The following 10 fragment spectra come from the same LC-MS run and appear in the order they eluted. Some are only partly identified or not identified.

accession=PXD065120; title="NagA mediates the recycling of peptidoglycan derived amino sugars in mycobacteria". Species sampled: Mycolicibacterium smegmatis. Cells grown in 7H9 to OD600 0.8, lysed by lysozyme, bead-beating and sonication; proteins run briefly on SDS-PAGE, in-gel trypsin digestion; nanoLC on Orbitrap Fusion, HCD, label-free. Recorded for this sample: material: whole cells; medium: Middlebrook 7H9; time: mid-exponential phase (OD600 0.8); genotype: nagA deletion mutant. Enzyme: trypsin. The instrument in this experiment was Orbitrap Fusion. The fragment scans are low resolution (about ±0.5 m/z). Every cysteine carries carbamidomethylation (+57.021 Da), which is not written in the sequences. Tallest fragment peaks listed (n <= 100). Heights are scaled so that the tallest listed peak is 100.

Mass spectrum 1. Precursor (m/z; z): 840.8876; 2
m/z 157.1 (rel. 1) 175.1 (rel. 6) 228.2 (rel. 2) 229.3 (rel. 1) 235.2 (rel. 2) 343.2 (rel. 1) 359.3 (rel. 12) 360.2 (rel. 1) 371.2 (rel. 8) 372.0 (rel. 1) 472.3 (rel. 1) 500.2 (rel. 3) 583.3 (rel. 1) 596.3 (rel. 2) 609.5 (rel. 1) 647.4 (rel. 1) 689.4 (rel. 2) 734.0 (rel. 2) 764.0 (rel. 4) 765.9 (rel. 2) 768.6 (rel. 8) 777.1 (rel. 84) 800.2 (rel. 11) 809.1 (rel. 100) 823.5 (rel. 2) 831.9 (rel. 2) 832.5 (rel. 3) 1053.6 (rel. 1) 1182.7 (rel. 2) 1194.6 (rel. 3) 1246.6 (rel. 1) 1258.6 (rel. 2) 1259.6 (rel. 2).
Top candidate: RVDEM[+15.9949]PM[+15.9949]TQSDIAR
Certainty: 90%
Modifications: oxidation on M5 and oxidation on M7
Theoretical neutral mass: 1679.7607 Da
Error: -0.0 ppm
Share of listed intensity explained: 12%
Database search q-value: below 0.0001
Organism: Mycolicibacterium smegmatis
Observed mass: 1679.761 Da
Peak annotations:
- y1-H2O, 157.1
- y1, 175.1
- a3, 343.2
- y3, 359.3
- y3 iso1, 360.2
- b3, 371.2
- b3 iso1, 372.0
- b4, 500.2

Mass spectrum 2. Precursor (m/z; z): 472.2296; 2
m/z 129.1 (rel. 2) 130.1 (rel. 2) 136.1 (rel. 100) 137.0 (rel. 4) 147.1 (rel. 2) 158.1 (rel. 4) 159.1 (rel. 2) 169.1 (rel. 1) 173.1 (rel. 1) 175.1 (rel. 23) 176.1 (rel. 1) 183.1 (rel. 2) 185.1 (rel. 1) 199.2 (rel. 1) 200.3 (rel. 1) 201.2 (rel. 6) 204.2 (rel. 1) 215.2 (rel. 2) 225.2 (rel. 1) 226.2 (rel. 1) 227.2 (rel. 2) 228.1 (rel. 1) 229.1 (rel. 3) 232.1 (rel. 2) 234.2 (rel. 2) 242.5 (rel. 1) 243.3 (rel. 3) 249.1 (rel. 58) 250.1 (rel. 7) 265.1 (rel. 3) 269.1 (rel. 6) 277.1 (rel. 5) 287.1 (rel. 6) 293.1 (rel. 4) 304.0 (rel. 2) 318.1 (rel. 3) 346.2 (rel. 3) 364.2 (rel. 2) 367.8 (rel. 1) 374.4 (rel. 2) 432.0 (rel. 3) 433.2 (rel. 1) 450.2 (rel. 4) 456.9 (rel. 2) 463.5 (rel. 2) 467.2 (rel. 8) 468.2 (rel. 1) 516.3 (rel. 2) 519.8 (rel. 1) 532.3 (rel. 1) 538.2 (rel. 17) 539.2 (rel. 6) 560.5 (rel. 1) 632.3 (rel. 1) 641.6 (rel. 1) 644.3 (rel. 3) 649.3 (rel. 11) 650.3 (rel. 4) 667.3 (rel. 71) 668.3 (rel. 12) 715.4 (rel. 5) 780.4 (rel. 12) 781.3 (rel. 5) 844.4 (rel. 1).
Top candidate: YIEAYER
Certainty: 99%
Modifications: none
Theoretical neutral mass: 942.4447 Da
Error: -0.1 ppm
Share of listed intensity explained: 54%
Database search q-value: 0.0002
Organism: Mycolicibacterium smegmatis
Observed mass: 942.445 Da
Peak annotations:
- y1-NH3, 158.1
- y1, 175.1
- a2, 249.1
- b2, 277.1
- y2-NH3, 287.1
- y2, 304.0
- y3-NH3, 450.2
- y3, 467.2
- y3 iso1, 468.2
- y4, 538.2
- y4 iso1, 539.2
- y5-H2O, 649.3
- y5, 667.3
- y5 iso1, 668.3
- y6, 780.4
- y6 iso1, 781.3

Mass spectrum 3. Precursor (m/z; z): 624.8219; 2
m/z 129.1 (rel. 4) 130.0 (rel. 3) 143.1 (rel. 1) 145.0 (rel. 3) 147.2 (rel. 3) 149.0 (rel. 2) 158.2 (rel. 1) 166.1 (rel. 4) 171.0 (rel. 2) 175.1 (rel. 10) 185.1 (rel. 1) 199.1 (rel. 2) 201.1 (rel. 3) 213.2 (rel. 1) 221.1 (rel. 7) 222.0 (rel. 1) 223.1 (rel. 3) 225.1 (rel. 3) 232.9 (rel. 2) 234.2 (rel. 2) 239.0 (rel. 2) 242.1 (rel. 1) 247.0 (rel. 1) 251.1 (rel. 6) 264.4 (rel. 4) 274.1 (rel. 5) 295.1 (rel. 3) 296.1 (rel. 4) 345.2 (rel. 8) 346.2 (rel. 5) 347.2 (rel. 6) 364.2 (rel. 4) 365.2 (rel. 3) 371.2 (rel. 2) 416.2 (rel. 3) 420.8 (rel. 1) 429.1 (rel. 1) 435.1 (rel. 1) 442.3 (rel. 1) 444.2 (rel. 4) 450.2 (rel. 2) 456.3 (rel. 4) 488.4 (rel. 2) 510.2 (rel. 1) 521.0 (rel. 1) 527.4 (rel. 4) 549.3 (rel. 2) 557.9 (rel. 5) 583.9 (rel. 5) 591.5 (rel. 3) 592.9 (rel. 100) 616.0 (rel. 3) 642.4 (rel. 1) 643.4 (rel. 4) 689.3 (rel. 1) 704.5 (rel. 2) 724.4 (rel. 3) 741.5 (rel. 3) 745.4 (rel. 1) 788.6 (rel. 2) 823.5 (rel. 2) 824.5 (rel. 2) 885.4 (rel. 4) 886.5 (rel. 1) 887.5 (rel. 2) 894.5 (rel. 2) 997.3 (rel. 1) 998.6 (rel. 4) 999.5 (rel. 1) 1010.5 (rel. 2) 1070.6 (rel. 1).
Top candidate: SGEAVVDM[+15.9949]LRR
Certainty: 90%
Modifications: oxidation on M8
Theoretical neutral mass: 1247.6292 Da
Error: +0.0 ppm
Share of listed intensity explained: 10%
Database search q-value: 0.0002
Organism: Mycolicibacterium smegmatis
Observed mass: 1247.629 Da
Peak annotations:
- b2, 145.0
- y1, 175.1
- b3, 274.1
- b4, 345.2
- a5, 416.2
- y8^2+, 488.4

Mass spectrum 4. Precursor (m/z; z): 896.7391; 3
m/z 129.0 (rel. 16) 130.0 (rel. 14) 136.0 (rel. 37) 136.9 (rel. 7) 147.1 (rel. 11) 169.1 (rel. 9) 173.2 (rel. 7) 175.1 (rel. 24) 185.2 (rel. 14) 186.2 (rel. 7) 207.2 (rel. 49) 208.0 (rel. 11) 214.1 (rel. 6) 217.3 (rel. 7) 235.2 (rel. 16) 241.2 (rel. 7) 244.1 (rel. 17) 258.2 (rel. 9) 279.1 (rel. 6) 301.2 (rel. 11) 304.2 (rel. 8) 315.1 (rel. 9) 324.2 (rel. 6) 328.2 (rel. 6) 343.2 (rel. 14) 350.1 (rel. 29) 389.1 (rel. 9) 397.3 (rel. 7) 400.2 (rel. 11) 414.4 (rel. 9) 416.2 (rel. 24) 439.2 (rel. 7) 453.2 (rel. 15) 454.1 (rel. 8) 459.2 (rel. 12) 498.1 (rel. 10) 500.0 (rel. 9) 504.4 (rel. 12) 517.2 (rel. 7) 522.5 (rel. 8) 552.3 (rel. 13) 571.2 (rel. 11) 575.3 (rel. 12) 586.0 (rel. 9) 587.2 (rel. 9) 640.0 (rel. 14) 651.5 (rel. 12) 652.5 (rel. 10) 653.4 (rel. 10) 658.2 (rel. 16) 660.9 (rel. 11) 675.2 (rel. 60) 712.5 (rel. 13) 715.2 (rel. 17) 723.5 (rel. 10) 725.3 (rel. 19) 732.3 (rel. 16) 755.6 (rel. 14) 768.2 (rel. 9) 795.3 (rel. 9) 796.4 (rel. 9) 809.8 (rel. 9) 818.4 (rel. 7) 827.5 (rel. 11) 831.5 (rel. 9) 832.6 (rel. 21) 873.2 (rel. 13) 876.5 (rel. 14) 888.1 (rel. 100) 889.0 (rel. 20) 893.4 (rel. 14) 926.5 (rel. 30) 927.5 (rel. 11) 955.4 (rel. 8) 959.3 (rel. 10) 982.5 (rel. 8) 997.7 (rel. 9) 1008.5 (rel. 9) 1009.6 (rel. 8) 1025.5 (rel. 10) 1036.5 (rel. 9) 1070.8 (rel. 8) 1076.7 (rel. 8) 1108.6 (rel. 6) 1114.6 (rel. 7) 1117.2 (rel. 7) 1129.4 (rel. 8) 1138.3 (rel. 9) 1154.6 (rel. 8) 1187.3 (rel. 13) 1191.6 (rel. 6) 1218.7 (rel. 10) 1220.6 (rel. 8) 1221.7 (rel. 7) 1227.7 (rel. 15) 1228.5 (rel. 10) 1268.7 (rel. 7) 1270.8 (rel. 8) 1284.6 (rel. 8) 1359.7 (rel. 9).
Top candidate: AYDAQTMHQM[+15.9949]GAVNEVVDHADLEK
Certainty: 60%
Runners-up: AYDAQTM[+15.9949]HQMGAVNEVVDHADLEK (40%)
Organism: Mycolicibacterium smegmatis
Observed mass: 2687.195 Da
Peak annotations (top candidate):
- y1-H2O, 129.0
- imm(Y), 136.0
- y1, 147.1
- a2, 207.2
- b2-H2O, 217.3
- b2, 235.2
- y2-H2O, 258.2
- b3, 350.1
- y3, 389.1
- y7^2+, 414.4
- y4, 504.4
- y5, 575.3
- y6, 712.5
- b14^2+, 768.2
- y7, 827.5
- b15^2+, 832.6
- b16-H2O^2+ or y23^3+, 873.2
- y8, 926.5
- y8 iso1, 927.5
- y9, 1025.5
- y19^2+, 1070.8
- y10, 1154.6
- y22^2+, 1227.7
- y11, 1268.7

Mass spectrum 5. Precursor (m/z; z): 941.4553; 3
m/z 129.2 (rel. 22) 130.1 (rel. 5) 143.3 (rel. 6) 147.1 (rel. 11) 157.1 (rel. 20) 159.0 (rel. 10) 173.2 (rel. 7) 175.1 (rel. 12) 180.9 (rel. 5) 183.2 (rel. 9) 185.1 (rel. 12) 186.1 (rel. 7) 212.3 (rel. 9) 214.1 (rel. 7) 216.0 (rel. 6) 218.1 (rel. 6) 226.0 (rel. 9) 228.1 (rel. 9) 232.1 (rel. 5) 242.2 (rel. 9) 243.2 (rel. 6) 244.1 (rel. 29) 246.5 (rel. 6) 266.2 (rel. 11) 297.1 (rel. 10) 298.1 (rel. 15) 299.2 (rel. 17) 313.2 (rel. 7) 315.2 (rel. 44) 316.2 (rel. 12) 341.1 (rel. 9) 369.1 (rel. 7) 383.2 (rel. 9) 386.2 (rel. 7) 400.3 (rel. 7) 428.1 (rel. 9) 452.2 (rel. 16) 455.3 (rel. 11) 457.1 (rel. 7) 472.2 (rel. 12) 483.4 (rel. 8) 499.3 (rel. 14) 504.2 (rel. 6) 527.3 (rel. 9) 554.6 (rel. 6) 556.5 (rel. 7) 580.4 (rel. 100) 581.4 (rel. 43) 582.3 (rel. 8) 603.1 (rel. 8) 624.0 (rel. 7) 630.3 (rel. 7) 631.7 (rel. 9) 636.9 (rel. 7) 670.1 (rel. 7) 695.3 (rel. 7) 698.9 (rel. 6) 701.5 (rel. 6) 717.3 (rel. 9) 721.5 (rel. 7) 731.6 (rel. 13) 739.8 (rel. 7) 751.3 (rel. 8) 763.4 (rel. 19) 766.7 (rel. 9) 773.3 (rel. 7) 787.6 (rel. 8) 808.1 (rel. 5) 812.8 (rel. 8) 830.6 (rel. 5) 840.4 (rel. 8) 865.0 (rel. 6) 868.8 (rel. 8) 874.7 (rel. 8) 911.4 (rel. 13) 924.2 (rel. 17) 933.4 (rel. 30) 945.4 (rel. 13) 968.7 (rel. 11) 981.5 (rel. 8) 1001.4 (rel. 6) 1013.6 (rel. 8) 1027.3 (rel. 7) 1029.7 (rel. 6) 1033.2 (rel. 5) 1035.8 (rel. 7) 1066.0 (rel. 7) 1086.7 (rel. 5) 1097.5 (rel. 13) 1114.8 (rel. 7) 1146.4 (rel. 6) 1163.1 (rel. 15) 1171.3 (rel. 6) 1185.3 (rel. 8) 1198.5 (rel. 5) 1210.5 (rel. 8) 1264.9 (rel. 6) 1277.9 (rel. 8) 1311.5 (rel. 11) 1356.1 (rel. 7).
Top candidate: LANEAMDAAAGIAVPDKASESDDPPAPAK
Certainty: 98%
Modifications: none
Theoretical neutral mass: 2821.3440 Da
Error: +0.0 ppm
Share of listed intensity explained: 38%
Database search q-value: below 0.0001
Organism: Mycolicibacterium smegmatis
Observed mass: 2821.344 Da
Peak annotations:
- y1-H2O, 129.2
- y1, 147.1
- a2, 157.1
- b2, 185.1
- y2, 218.1
- y5^2+, 242.2
- b3, 299.2
- y3, 315.2
- y4, 386.2
- a4, 400.3
- b4, 428.1
- y5, 483.4
- b5, 499.3
- y6, 580.4
- y6 iso1, 581.4
- b6, 630.3
- a7, 717.3
- y19-H2O^2+, 924.2
- y19^2+, 933.4
- y20^2+, 968.7
- y23^2+, 1097.5

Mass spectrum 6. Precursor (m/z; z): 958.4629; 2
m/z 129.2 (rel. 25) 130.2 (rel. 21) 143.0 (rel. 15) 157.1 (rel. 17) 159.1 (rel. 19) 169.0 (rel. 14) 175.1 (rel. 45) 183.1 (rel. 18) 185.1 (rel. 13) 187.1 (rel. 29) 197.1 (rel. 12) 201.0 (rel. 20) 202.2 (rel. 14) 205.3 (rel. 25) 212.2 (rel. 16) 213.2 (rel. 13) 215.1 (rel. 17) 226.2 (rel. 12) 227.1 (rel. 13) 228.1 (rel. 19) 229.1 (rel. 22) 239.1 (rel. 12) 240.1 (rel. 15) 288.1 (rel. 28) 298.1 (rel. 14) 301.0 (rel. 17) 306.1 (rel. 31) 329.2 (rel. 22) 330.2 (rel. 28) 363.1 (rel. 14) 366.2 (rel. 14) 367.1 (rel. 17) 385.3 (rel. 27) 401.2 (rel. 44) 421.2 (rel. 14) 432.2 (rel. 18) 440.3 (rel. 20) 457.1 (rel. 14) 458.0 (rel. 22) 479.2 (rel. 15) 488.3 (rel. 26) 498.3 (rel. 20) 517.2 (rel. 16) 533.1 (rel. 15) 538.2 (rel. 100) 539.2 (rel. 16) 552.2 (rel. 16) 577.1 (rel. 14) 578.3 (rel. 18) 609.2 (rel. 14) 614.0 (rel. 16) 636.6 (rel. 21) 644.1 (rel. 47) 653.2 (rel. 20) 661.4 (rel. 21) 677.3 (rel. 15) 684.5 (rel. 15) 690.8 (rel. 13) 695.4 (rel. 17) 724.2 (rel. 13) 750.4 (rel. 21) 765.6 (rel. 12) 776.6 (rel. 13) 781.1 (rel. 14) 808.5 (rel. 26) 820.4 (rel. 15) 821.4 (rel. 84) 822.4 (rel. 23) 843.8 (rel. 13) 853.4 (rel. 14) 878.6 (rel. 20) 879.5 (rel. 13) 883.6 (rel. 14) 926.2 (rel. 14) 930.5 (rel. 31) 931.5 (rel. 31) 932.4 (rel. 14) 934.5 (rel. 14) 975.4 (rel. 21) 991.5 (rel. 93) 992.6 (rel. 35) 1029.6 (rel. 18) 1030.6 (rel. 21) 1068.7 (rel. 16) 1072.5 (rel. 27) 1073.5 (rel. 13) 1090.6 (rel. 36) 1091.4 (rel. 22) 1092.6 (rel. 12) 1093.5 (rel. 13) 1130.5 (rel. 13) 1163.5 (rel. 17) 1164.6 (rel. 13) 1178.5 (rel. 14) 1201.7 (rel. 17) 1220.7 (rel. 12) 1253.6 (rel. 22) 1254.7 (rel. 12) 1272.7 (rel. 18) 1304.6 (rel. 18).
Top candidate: GFTLDEYVGLPADHPER
Certainty: 99%
Modifications: none
Theoretical neutral mass: 1914.9112 Da
Error: +0.0 ppm
Share of listed intensity explained: 34%
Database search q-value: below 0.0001
Organism: Mycolicibacterium smegmatis
Observed mass: 1914.911 Da
Peak annotations:
- y1-H2O, 157.1
- y1, 175.1
- b2-H2O, 187.1
- b3-H2O, 288.1
- b3, 306.1
- y3, 401.2
- y4, 538.2
- y4 iso1, 539.2
- y5, 653.2
- y6, 724.2
- y7, 821.4
- y7 iso1, 822.4
- y8, 934.5
- y9, 991.5
- y9 iso1, 992.6
- y10-H2O, 1072.5
- y10, 1090.6
- y10 iso1, 1091.4
- y11, 1253.6
- y11 iso1, 1254.7

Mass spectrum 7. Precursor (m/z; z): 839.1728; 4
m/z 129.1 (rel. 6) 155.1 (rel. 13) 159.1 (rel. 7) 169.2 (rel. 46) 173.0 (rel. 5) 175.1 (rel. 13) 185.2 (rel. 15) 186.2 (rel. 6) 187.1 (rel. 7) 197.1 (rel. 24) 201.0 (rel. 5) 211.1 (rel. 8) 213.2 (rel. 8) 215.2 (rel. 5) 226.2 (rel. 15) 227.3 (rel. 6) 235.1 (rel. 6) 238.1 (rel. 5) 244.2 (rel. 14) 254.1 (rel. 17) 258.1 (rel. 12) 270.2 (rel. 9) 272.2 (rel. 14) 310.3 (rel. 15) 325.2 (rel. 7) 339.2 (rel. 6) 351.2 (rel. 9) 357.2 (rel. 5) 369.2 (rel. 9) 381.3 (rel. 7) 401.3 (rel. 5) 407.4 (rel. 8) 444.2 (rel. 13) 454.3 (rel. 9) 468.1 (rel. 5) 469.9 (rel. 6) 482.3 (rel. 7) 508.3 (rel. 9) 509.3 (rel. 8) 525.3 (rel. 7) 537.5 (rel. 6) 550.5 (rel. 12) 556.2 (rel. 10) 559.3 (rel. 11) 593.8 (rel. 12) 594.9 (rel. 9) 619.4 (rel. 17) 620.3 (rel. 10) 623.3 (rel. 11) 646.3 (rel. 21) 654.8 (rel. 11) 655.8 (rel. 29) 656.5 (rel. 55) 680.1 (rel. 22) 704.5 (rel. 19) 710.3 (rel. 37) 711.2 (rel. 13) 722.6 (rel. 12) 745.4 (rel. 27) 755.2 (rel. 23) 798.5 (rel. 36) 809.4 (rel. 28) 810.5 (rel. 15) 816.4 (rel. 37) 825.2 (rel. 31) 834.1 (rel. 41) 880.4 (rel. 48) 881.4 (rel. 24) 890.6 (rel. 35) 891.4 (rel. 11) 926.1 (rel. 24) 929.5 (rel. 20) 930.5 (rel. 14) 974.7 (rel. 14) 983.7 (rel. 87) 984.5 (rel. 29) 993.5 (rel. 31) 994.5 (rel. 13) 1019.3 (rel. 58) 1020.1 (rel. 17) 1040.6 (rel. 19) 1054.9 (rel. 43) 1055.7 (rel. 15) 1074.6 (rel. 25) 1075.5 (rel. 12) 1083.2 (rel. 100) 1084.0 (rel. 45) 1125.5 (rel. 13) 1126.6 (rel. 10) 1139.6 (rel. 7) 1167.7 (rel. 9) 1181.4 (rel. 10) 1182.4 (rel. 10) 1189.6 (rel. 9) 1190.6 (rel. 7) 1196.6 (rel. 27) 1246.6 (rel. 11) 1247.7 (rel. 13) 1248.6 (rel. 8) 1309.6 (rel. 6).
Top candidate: LRHPDEPAGTPHVTSALADAAGPVIAVSDWM[+15.9949]R
Certainty: 99%
Modifications: oxidation on M31
Theoretical neutral mass: 3352.6623 Da
Error: -0.0 ppm
Share of listed intensity explained: 49%
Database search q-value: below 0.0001
Organism: Mycolicibacterium smegmatis
Observed mass: 3352.662 Da
Peak annotations:
- imm(W), 159.1
- y1, 175.1
- b2, 270.2
- b5^2+, 310.3
- b3, 407.4
- y3, 508.3
- b5, 619.4
- y4, 623.3
- b12^2+, 654.8
- b19^3+, 656.5
- b13^2+, 704.5
- y5, 710.3
- y5 iso1, 711.2
- b15^2+, 798.5
- y6, 809.4
- y6 iso1, 810.5
- b16^2+, 834.1
- y7, 880.4
- y7 iso1, 881.4
- b17^2+, 890.6
- b18^2+, 926.1
- b19^2+, 983.7
- y8, 993.5
- y8 iso1, 994.5
- b20^2+, 1019.3
- b21^2+, 1054.9
- b10 or y9-H2O, 1074.6
- b22^2+, 1083.2
- b24^2+, 1181.4
- y10, 1189.6
- y10 iso1, 1190.6
- y11, 1246.6

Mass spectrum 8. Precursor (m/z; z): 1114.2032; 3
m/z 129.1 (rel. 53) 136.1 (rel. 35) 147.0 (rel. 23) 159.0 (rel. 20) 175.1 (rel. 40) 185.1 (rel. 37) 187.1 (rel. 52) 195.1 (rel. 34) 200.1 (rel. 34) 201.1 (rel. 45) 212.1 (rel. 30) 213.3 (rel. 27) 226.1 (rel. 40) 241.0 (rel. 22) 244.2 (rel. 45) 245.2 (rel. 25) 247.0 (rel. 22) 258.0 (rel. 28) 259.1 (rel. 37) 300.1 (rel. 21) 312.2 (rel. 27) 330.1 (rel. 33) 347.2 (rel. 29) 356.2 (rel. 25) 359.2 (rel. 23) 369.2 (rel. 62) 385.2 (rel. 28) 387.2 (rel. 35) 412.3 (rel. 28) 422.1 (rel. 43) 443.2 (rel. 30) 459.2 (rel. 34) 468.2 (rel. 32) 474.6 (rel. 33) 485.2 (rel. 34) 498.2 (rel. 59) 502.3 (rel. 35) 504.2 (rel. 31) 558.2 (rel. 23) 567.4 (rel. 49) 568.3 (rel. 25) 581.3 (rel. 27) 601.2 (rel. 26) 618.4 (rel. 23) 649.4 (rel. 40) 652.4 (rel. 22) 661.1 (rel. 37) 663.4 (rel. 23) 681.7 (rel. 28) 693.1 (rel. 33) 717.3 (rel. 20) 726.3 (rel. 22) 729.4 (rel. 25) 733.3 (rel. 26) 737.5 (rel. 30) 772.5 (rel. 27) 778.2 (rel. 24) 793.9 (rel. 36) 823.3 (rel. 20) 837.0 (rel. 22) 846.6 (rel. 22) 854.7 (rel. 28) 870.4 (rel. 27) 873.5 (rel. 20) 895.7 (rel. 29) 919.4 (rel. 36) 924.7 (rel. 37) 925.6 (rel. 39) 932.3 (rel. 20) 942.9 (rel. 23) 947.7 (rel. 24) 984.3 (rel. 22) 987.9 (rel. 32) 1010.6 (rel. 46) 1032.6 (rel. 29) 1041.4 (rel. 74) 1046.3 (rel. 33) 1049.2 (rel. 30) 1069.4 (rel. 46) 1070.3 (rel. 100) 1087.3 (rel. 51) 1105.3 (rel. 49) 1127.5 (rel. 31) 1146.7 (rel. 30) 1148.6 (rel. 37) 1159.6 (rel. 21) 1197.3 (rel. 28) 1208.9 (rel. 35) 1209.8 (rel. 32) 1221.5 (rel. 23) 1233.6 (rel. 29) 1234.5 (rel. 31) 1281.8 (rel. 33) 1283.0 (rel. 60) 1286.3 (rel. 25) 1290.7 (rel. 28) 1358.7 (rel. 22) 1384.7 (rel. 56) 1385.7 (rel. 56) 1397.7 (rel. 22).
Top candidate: EGAEEYVFYDGPPFANGLPHYGHLLTGYVK
Certainty: 90%
Modifications: none
Theoretical neutral mass: 3339.5877 Da
Error: +0.0 ppm
Share of listed intensity explained: 23%
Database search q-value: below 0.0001
Organism: Mycolicibacterium smegmatis
Observed mass: 3339.588 Da
Peak annotations:
- y1-H2O, 129.1
- imm(Y), 136.1
- y1, 147.0
- a2, 159.0
- b2, 187.1
- b3, 258.0
- a4, 359.2
- b4, 387.2
- y5, 567.4
- y6-NH3, 663.4
- y12^2+, 693.1
- y14^2+ or b7, 778.2
- b15^2+, 837.0
- y16^2+, 870.4
- b8 or b25^3+, 925.6
- y19^2+, 1041.4
- y21^2+, 1127.5
- b22-H2O^2+, 1197.3
- y22^2+, 1208.9
- y12, 1384.7
- y12 iso1, 1385.7

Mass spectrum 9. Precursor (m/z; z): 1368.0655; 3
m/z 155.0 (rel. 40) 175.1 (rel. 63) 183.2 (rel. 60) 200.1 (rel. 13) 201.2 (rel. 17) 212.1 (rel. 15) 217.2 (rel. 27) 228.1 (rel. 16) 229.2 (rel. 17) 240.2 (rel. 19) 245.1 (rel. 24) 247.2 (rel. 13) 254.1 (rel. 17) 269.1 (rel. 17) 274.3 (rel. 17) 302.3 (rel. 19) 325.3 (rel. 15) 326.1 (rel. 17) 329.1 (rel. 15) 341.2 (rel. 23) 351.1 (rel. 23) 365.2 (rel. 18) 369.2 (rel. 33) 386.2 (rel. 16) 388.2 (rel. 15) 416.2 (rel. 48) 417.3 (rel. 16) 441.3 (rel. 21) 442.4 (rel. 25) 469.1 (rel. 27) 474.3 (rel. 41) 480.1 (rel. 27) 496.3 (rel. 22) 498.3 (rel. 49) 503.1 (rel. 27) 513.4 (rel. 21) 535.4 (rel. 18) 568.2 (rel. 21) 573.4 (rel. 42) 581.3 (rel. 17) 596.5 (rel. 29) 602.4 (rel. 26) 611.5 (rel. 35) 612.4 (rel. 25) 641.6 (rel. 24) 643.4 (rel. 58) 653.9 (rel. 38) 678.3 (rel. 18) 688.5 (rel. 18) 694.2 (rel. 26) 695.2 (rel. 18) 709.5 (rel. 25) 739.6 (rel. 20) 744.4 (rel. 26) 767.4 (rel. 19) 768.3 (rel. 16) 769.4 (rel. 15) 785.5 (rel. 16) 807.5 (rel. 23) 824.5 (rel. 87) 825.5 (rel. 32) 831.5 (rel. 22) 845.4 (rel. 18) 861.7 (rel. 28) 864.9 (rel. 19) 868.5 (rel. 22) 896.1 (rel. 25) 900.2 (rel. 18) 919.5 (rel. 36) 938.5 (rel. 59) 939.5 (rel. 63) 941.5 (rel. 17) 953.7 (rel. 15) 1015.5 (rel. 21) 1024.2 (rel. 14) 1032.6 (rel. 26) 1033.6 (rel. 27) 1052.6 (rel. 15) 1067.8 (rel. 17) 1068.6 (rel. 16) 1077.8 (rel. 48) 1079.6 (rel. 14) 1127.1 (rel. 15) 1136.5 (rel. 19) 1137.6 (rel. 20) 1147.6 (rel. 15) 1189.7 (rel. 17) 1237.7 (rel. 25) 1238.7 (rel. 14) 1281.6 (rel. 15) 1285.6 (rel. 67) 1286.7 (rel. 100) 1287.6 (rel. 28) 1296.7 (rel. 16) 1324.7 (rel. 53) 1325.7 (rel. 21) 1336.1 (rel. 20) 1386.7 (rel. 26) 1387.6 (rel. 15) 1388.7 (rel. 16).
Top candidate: RLVQVLDNPTTSPFGNPIPGLTELGVTPGVNTEDVSLVR
Certainty: 99%
Modifications: none
Theoretical neutral mass: 4101.1746 Da
Error: +0.0 ppm
Share of listed intensity explained: 31%
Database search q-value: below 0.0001
Organism: Mycolicibacterium smegmatis
Observed mass: 4101.175 Da
Peak annotations:
- y1, 175.1
- y2, 274.3
- a3, 341.2
- b3, 369.2
- y4, 474.3
- y5, 573.4
- y12^2+, 643.4
- y6, 688.5
- b6, 709.5
- b7, 824.5
- b7 iso1, 825.5
- b8, 938.5
- b19^2+, 1024.2
- y9, 1032.6
- b20^2+, 1052.6
- b10, 1136.5
- b11, 1237.7
- b11 iso1, 1238.7
- y12, 1285.6
- a12, 1296.7
- b12, 1324.7
- b12 iso1, 1325.7
- y13, 1386.7
- y13 iso1, 1387.6

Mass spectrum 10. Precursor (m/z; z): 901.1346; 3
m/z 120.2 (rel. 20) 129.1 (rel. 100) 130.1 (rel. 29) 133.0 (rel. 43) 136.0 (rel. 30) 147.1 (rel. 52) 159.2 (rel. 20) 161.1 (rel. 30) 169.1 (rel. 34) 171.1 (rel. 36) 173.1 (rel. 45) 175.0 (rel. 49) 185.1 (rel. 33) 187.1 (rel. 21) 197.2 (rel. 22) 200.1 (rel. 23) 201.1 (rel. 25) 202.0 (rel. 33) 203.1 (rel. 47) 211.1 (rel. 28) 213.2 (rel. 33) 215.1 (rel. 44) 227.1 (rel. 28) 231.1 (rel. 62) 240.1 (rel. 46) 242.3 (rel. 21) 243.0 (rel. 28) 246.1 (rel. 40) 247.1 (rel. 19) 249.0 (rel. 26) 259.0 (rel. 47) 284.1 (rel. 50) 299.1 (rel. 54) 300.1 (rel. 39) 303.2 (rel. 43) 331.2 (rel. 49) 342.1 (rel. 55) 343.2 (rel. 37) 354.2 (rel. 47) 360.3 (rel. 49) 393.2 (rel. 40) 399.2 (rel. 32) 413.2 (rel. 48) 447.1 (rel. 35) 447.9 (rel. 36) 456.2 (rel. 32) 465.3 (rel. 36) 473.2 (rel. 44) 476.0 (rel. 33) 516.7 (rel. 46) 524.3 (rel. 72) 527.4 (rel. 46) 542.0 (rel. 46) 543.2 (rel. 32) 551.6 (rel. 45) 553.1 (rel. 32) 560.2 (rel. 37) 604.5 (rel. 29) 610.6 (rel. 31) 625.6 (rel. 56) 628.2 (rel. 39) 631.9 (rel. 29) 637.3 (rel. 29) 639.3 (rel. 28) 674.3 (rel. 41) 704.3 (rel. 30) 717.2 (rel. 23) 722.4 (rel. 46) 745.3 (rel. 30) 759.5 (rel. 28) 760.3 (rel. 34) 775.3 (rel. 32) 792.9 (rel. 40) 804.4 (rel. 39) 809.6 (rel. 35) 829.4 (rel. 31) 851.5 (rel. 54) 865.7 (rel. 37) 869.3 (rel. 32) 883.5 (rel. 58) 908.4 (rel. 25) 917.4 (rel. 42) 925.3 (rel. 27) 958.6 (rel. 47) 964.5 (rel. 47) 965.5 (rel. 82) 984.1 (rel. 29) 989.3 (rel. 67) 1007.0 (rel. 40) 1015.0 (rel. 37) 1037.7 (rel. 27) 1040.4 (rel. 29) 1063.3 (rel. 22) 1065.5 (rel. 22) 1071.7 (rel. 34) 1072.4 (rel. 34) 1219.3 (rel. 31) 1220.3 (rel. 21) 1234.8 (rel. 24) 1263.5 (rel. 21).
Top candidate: LSTEELLDAFKEM[+15.9949]TLLELSEFVK
Certainty: 99%
Modifications: oxidation on M13
Theoretical neutral mass: 2700.3820 Da
Error: +0.0 ppm
Share of listed intensity explained: 20%
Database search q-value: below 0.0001
Organism: Mycolicibacterium smegmatis
Observed mass: 2700.382 Da
Peak annotations:
- imm(F), 120.2
- y1-H2O, 129.1
- y1, 147.1
- a2, 173.1
- y3^2+, 197.2
- b2, 201.1
- y2, 246.1
- y3, 393.2
- b5, 560.2
- y16^3+, 639.3
- y6-H2O, 704.3
- y6, 722.4
- y7, 851.5
- y14^2+, 865.7
- y16^2+, 958.6
- y8, 964.5
- y17^2+, 1015.0
- y18^2+, 1071.7